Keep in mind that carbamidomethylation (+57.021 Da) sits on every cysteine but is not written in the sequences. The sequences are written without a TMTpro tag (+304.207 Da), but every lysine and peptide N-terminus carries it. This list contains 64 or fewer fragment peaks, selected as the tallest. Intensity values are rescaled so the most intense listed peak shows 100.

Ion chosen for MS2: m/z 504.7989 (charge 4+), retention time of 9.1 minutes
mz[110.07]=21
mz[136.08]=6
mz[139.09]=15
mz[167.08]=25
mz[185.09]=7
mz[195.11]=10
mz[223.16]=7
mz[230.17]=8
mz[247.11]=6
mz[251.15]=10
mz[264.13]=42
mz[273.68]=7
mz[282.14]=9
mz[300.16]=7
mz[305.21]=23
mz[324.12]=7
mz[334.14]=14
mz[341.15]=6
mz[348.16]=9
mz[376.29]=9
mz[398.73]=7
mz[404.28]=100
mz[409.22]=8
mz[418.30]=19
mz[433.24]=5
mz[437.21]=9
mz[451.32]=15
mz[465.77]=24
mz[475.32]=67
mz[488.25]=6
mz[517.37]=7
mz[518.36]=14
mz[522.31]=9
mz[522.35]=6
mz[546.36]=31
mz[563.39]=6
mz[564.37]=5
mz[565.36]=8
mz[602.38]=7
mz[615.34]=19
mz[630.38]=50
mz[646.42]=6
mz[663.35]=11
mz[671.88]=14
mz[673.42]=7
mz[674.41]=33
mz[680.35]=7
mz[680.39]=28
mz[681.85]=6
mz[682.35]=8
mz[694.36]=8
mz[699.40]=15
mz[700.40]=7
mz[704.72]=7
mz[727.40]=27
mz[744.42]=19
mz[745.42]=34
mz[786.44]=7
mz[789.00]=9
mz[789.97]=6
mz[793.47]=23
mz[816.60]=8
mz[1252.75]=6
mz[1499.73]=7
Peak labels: imm(H) = 110.07, internal LAD = 300.16, cleaved tag = 305.21, b1 = 418.30, internal ADLH = 437.21, y1 = 451.32, y5^2+ = 465.77, b2 = 475.32, a3 = 518.36, y6^2+ = 522.31, b3 = 546.36, y2 = 565.36, y8^2+ = 615.34, a4 = 646.42, y9^2+ = 671.88, b4 = 674.41, y3 = 680.39, y10-NH3^2+ = 727.40, y4 = 793.47
Peptide matches:
1. LGAQLADLHLDNK (99%)
PTMs: only the fixed ones; Molecular formula: C77[13C]14H152N20[15N]4O26; Share of listed intensity explained: 41%; Bond coverage: 11 of 12; From protein: Ketosamine-3-kinase (FN3KRP, Q9HA64); Residues: 103-115; Taxon: Homo sapiens; Stretches of unproven order: A6-D7

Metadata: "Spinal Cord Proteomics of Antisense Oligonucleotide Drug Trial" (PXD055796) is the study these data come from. The sample was sourced from Homo sapiens. The sample: run type: fraction series; material: spinal cord tissue; extract: high-pH reversed-phase peptide fraction; fraction: 06. Digestion was done with trypsin. Acquisition: HCD on Orbitrap Astral.